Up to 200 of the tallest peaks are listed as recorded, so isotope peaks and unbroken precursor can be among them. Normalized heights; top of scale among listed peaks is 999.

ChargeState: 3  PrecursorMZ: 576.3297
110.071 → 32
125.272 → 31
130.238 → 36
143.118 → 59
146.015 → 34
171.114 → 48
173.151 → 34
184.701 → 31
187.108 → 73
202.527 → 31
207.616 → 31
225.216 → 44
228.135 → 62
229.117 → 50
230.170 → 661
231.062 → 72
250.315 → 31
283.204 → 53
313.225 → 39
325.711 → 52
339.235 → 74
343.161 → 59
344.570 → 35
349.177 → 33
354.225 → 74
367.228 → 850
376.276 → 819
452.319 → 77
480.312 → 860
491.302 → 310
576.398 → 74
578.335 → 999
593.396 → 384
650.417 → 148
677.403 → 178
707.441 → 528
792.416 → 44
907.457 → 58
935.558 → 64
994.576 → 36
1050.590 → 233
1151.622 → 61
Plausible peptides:
1. [TMT6plex]-HLIGGLDDVSN[Deamidated]K[TMT6plex] (prob. 0.99)
Chemical formula: C70[13C]8H129N17[15N]2O24
Theoretical neutral mass: 1725.9667 Da
Bonds covered: 11 of 11
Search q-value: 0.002
Species: Homo sapiens
Measured neutral mass: 1725.967 Da
Order not shown by the fragments: none
Fragment annotation: 110.071 [imm(H)], 143.118 [IG-CO internal], 171.114 [IG internal], 187.108 [VS internal], 228.135 [IGG internal], 229.117 [LD internal], 230.170 [whole tag], 231.062 [DD internal], 325.711 [b4²⁺], 339.235 [a1], 343.161 [GGLD internal], 354.225 [b5²⁺], 367.228 [b1], 376.276 [y1], 452.319 [a2], 480.312 [b2], 491.302 [y2], 578.335 [y3], 593.396 [b3], 650.417 [b4], 677.403 [y4], 707.441 [b5], 907.457 [y6], 935.558 [b7]

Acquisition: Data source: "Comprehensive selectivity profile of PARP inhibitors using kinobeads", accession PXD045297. Origin (species): Homo sapiens. Recorded for this sample: material: lysate mix of HEK293, K-562, HepG2 cells and placenta; method: kinobeads pull-down, TMT labelled. Digestion: trypsin.